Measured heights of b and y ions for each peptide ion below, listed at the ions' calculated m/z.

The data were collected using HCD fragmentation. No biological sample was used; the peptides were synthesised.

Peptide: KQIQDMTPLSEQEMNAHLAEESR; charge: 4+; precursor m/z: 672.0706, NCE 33
[
175.119;999 "y1"
815.860;821 "y14++"
845.419;750 "b7"
591.273;723 "y5"
613.330;682 "b5"
704.357;521 "y6"
841.416;452 "y7"
920.928;397 "y16++"
912.453;374 "y8"
744.371;372 "b6"
872.402;366 "y15++"
614.288;364 "y16+++"
262.151;339 "y2"
579.272;335 "y10++"
643.793;294 "y11++"
1026.496;237 "y9"
520.236;230 "y4"
707.823;228 "y12++"
810.374;221 "y21+++"
1157.537;204 "y10"
772.344;203 "y13++"
421.212;163 "y7++"
1286.579;160 "y11"
423.213;151 "b7++"
391.194;139 "y3"
]

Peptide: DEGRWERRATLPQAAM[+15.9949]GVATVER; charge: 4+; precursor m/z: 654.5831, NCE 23
[
579.964;999 "b15+++"
628.976;960 "b16+++"
629.308;941 "b10++"
575.315;878 "y5"
681.006;821 "b18+++"
731.405;560 "y7"
556.285;309 "b14+++"
878.440;271 "y8"
704.685;265 "b19+++"
869.443;254 "b15++"
647.983;253 "b17+++"
504.278;219 "y4"
532.606;210 "b13+++"
833.924;174 "b14++"
439.724;159 "y8++"
971.471;109 "b17++"
674.383;109 "y6"
798.406;106 "b13++"
738.367;100 "b20+++"
1020.514;94 "y10"
475.242;88 "y9++"
623.316;75 "y12++"
175.119;62 "y1"
]

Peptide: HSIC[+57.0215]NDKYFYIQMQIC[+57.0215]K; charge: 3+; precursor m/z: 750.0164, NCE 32
[
307.143;999 "y2"
225.098;827 "b2"
807.385;684 "y6"
920.469;665 "y7"
1083.533;657 "y8"
727.283;613 "b6"
679.327;594 "y5"
1230.601;511 "y9"
420.228;344 "y3"
855.378;333 "b7"
509.724;285 "b8++"
548.286;283 "y4"
583.258;283 "b9++"
338.182;240 "b3"
147.113;220 "y1"
664.790;201 "b10++"
612.256;199 "b5"
498.213;178 "b4"
785.361;152 "b12++"
1393.664;150 "y10"
721.332;127 "b11++"
1055.992;110 "y16++"
1012.476;56 "y15++"
1165.510;52 "b9"
1018.441;52 "b8"
850.882;51 "b13++"
1328.573;38 "b10"
]

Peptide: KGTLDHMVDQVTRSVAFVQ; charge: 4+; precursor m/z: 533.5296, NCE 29
[
869.949;999 "b16++"
580.302;824 "b16+++"
943.483;681 "b17++"
147.076;498 "y1"
556.623;190 "b15+++"
834.430;97 "b15++"
629.324;94 "b17+++"
652.341;93 "b6"
523.600;52 "b14+++"
441.729;44 "b8++"
258.145;40 "b5++"
246.145;39 "y2"
783.382;39 "b7"
499.242;38 "b9++"
392.195;35 "b7++"
515.282;34 "b5"
612.806;32 "b11++"
]

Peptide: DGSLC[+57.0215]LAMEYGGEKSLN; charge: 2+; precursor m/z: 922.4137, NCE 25
[
867.421;999 "y8"
1127.504;833 "y10"
704.357;807 "y7"
1198.541;732 "y11"
246.145;578 "y2"
996.463;576 "y9"
717.324;554 "b7"
133.061;438 "y1"
646.286;408 "b6"
260.088;397 "b3"
533.202;330 "b5"
373.172;267 "b4"
461.272;267 "y4"
848.364;267 "b8"
1311.625;250 "y12"
977.407;246 "b9"
647.336;205 "y6"
736.331;180 "y13++"
1140.470;157 "b10"
590.314;127 "y5"
]

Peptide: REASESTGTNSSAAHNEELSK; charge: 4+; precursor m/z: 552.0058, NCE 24
[
722.837;999 "y14++"
573.263;632 "b5"
643.802;539 "y12++"
694.326;395 "y13++"
586.781;314 "y11++"
660.295;314 "b6"
773.361;300 "y15++"
444.220;154 "b4"
482.227;139 "y14+++"
761.342;124 "b7"
515.909;104 "y15+++"
818.364;100 "b8"
460.209;86 "b9++"
463.220;68 "y13+++"
]

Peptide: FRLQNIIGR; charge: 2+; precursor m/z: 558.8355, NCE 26
[
813.494;999 "y7"
175.119;541 "y1"
885.531;494 "b7"
942.552;411 "b8"
772.446;404 "b6"
304.177;336 "b2"
700.410;261 "y6"
572.352;254 "y5"
232.140;209 "y2"
345.224;192 "y3"
659.362;156 "b5"
386.727;121 "b6++"
458.309;81 "y4"
485.301;71 "y8++"
545.319;67 "b4"
417.261;60 "b3"
]

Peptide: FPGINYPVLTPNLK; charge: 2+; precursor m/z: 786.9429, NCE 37
[
471.293;999 "y4"
302.150;419 "b3"
881.545;271 "y8"
572.340;183 "y5"
260.197;171 "y2"
245.128;170 "b2"
374.240;98 "y3"
147.113;95 "y1"
685.424;92 "y6"
529.277;60 "b5"
692.340;55 "b6"
415.234;45 "b4"
1044.609;43 "y9"
1158.652;42 "y10"
888.461;32 "b8"
784.493;27 "y7"
1328.757;19 "y12"
441.276;17 "y8++"
713.409;14 "y13++"
1001.545;11 "b9"
1271.736;5 "y11"
1102.593;5 "b10"
789.393;5 "b7"
522.808;3 "y9++"
1425.810;2 "y13"
1426.773;2 "b13"
]

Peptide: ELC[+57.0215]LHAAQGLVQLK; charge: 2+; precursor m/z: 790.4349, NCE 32
[
1064.621;999 "y10"
927.562;969 "y9"
403.165;704 "b3"
260.197;697 "y2"
856.525;684 "y8"
1093.546;661 "b10"
724.345;579 "b6"
147.113;544 "y1"
653.308;510 "b5"
1192.614;455 "b11"
669.372;442 "y12++"
532.814;409 "y10++"
388.255;387 "y3"
980.462;382 "b9"
487.324;330 "y4"
657.429;299 "y6"
490.735;292 "b9++"
1320.673;289 "b12"
795.382;244 "b7"
923.440;235 "b8"
785.488;225 "y7"
243.134;202 "b2"
1177.705;198 "y11"
547.277;179 "b10++"
725.914;125 "y13++"
589.356;102 "y11++"
1433.757;100 "b13"
1337.736;98 "y12"
596.811;89 "b11++"
516.249;86 "b4"
]

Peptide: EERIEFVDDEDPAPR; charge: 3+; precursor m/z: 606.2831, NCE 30
[
440.262;999 "y4"
804.389;350 "b6"
914.385;226 "y8"
220.634;188 "y4++"
657.320;188 "b5"
903.457;143 "b7"
555.289;141 "y5"
272.172;117 "y2"
799.358;93 "y7"
684.331;80 "y6"
1018.484;72 "b8"
1133.511;69 "b9"
343.209;48 "y3"
1377.580;36 "b11"
528.278;32 "b4"
175.119;29 "y1"
402.698;26 "b6++"
278.148;25 "y5++"
415.194;18 "b3"
1013.453;17 "y9"
1262.554;16 "b10"
452.232;13 "b7++"
567.259;12 "b9++"
329.164;11 "b5++"
1160.522;6 "y10"
509.746;6 "b8++"
507.230;4 "y9++"
]

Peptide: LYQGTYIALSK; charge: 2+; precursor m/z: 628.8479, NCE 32
[
852.483;999 "y8"
980.541;638 "y9"
418.266;529 "y4"
277.155;507 "b2"
234.145;310 "y2"
147.113;295 "y1"
531.350;239 "y5"
347.229;225 "y3"
694.413;192 "y6"
795.461;160 "y7"
572.306;115 "y10++"
1143.604;103 "y10"
563.282;70 "b5"
462.235;48 "b4"
347.710;24 "y6++"
]